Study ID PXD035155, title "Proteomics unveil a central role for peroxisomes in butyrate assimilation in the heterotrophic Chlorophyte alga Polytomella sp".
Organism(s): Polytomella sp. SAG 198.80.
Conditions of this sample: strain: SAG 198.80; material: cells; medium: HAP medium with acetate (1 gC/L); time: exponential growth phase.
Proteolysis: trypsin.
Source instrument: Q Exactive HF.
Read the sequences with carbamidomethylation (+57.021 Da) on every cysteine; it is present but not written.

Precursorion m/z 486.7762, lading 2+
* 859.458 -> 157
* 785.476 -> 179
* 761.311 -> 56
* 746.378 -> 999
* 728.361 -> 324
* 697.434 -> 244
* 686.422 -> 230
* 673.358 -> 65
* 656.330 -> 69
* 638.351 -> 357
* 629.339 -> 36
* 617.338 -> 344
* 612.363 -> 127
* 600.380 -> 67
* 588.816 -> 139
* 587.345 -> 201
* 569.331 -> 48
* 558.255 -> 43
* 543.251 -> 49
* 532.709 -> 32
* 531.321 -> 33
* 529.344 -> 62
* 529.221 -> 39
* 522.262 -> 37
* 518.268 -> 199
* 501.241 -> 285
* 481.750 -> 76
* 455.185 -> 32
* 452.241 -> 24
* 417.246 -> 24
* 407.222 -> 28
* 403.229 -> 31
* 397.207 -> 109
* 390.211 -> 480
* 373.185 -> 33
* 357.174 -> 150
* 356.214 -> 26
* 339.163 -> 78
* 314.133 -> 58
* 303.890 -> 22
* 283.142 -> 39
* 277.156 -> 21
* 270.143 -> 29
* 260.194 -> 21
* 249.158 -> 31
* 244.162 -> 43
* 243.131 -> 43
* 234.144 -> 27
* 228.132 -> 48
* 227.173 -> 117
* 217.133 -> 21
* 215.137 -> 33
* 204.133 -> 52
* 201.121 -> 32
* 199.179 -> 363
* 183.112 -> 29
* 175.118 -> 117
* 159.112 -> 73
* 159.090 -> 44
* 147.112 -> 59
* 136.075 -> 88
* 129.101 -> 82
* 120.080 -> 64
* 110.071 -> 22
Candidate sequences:
* LIEVQWGK, probability 99%
Mods: none; Calculated monoisotopic mass: 971.5440 Da; Share of listed intensity explained: 56%; Backbone bonds with an ion: 7 of 7; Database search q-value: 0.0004; Protein: Eukaryotic translation initiation factor 3 subunit E N-terminal domain-containing protein (PPAR00522_LOCUS4385, A0A7S0YBW3)
Fragment matches:
* 859.458 -> 157 y7+
* 785.476 -> 179 none
* 761.311 -> 56 none
* 746.378 -> 999 y6+
* 728.361 -> 324 y6-H2O+
* 697.434 -> 244 none
* 686.422 -> 230 none
* 673.358 -> 65 none
* 656.330 -> 69 none
* 638.351 -> 357 none
* 629.339 -> 36 none
* 617.338 -> 344 y5+
* 612.363 -> 127 none
* 600.380 -> 67 none
* 588.816 -> 139 none
* 587.345 -> 201 none
* 569.331 -> 48 none
* 558.255 -> 43 none
* 543.251 -> 49 int(EVQW)
* 532.709 -> 32 none
* 531.321 -> 33 none
* 529.344 -> 62 none
* 529.221 -> 39 none
* 522.262 -> 37 none
* 518.268 -> 199 y4+
* 501.241 -> 285 y4-NH3+
* 481.750 -> 76 none
* 455.185 -> 32 none
* 452.241 -> 24 none
* 417.246 -> 24 none
* 407.222 -> 28 none
* 403.229 -> 31 none
* 397.207 -> 109 none
* 390.211 -> 480 y3+
* 373.185 -> 33 y3-NH3+
* 357.174 -> 150 int(EVQ)
* 356.214 -> 26 b3+
* 339.163 -> 78 int(EVQ-H2O)
* 314.133 -> 58 none
* 303.890 -> 22 none
* 283.142 -> 39 none
* 277.156 -> 21 none
* 270.143 -> 29 none
* 260.194 -> 21 none
* 249.158 -> 31 none
* 244.162 -> 43 none
* 243.131 -> 43 int(IE)
* 234.144 -> 27 none
* 228.132 -> 48 int(VQ)
* 227.173 -> 117 b2+
* 217.133 -> 21 none
* 215.137 -> 33 int(IE-CO)
* 204.133 -> 52 y2+
* 201.121 -> 32 none
* 199.179 -> 363 a2+
* 183.112 -> 29 none
* 175.118 -> 117 none
* 159.112 -> 73 none
* 159.090 -> 44 imm(W)
* 147.112 -> 59 y1+
* 136.075 -> 88 none
* 129.101 -> 82 y1-H2O+
* 120.080 -> 64 none
* 110.071 -> 22 none